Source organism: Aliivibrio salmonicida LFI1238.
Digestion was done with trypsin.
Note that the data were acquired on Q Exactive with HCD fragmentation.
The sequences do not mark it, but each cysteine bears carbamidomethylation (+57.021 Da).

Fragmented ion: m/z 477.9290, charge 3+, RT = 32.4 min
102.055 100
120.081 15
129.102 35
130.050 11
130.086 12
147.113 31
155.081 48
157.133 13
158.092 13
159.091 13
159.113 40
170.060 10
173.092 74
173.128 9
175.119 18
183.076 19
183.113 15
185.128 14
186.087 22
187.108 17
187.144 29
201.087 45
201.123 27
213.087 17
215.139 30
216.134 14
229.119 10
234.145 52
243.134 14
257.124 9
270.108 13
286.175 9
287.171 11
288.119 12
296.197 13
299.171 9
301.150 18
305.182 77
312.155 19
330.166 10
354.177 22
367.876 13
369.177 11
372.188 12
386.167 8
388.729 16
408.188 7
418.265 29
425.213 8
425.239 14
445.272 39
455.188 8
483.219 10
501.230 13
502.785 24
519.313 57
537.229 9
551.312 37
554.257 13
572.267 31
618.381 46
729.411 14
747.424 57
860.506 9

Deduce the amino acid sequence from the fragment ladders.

The precursor ion at m/z 477.9290 carries charge 3+, so its neutral mass is 1430.765 Da.

y ions: C-terminus first, starting mass water plus a proton (19.018):
y1 147.113: +128.095 = K
y2 234.145: +87.032 = S
y3 305.182: +71.037 = A
y4 418.265: +113.083 = L/I
y5 519.313: +101.048 = T
y6 618.381: +99.068 = V
y7 747.424: +129.043 = E
y8 860.506: +113.082 = L/I
Delta (MH+ - last y): 571.27 = a gap, not read here

b series from the N-terminal end, starting value H+ (1.007):
b2 201.087: +200.080 = a gap that fits A + E (order open)
b3 288.119: +87.032 = S
b5 501.230: +213.111 = a gap that fits G + R, or N + V (order open)
b6 572.267: +71.037 = A

Reading, N- to C-terminus: {200.080}S{213.111}ALEVTLASK (unresolved stretches are given as masses). Leu and Ile weigh the same, so both are written L.

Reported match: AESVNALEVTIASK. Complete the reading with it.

The gap of 200.080 is AE, calculated 200.080.
The gap of 213.111 is VN, calculated 213.111.
The peptide's calculated mass is 1430.762 Da.

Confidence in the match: 0.99
Fragment ions:
102.055,immonium E
129.102,y(1)-18
130.086,y(1)-17
147.113,y(1)
157.133,internal AL-28
158.092,internal NA-28
159.113,internal SV-28
173.092,a(2)
183.076,b(2)-18
185.128,internal AL
186.087,internal NA
187.108,internal SV
187.144,internal TI-28
201.087,b(2)
201.123,y(4)-17^2+
215.139,internal TI
216.134,y(2)-18
229.119,internal EV
234.145,y(2)
243.134,internal LE
270.108,b(3)-18
286.175,internal TIA
287.171,y(3)-18
288.119,b(3)
299.171,internal NAL
301.150,internal SVN
305.182,y(3)
312.155,internal EVT-18
330.166,internal EVT
369.177,b(4)-18
372.188,internal SVNA
418.265,y(4)
483.219,b(5)-18
501.230,b(5)
519.313,y(5)
554.257,b(6)-18
572.267,b(6)
618.381,y(6)
729.411,y(7)-18
747.424,y(7)
860.506,y(8)